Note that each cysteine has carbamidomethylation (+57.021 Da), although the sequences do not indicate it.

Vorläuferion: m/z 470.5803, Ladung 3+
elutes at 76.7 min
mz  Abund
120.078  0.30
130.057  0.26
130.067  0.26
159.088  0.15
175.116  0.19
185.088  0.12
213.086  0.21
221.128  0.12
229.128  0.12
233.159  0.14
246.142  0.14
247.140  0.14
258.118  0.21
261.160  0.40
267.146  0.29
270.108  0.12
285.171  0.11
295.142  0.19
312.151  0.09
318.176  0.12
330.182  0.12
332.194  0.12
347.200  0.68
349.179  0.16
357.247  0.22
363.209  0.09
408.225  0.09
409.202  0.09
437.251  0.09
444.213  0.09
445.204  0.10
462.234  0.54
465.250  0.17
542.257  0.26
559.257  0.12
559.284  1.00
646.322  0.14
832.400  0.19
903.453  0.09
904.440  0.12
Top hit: IFFVAWSPDTAR
Confidence: 99%
Chemical formula: C68H96N16O17 | Theoretical neutral mass: 1408.7139 Da | Precursor error: +3.6 ppm | Backbone bonds with an ion: 8 of 11 | Order not fixed by the main ion series: I1-F2, V4-A5, T10-A11
Matched peaks:
559.28,y5
347.20,y3
462.23,y4
261.16,b2
542.26,y5-NH3
213.09,internal PD
295.14,internal FF
175.12,y1
832.40,y7
465.25,internal FFVA
646.32,y6
330.18,y3-NH3
229.13,y2-NH3
445.20,y4-NH3
408.23,b3
444.21,y4-H2O

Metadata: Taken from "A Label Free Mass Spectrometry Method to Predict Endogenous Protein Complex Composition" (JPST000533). Source organism: Arabidopsis thaliana. Proteins were proteolysed with trypsin.